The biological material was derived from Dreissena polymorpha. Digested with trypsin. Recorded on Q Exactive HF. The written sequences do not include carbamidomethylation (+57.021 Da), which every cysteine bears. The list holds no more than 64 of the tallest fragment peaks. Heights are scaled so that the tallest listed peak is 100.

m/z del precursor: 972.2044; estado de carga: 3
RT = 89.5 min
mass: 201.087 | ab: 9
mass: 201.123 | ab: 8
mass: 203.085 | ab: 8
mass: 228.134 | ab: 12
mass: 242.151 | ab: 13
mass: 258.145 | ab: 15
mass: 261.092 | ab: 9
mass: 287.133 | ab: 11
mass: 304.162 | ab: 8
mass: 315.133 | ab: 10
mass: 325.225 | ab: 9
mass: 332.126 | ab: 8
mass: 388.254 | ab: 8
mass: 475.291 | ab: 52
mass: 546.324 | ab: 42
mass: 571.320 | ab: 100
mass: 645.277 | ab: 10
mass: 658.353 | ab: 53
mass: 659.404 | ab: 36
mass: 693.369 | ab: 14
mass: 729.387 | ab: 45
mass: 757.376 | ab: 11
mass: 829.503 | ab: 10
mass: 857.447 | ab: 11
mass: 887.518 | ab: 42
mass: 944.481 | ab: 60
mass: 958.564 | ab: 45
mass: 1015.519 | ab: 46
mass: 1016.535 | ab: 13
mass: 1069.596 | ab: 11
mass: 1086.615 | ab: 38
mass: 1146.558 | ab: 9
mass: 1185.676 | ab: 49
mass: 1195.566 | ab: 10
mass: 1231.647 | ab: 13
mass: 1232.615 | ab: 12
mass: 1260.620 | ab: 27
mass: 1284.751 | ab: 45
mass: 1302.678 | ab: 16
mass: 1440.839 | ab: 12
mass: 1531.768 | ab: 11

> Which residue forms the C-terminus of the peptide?
Lysine (K).

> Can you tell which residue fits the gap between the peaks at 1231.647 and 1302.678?
The two peaks differ by 71.031; this matches alanine (A), residue mass 71.037.

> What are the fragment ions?
internal EA: 201.087
internal SI: 201.123
internal VQ: 228.134
internal IQ: 242.151
y2-NH3: 258.145
b3: 325.225
y3: 388.254
y4: 475.291
y5: 546.324
y6: 659.404
b13-H2O 2+: 693.369
b15-H2O 2+: 757.376
b7: 829.503
y8: 887.518
y9: 958.564
y10-NH3: 1069.596
y10: 1086.615
y11: 1185.676
b11: 1231.647
y12: 1284.751
b12: 1302.678
y14: 1440.839
b15: 1531.768

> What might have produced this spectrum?
KPVIMFLTDGEATAGVVVQADILASIQK
Chance of being right: 0.99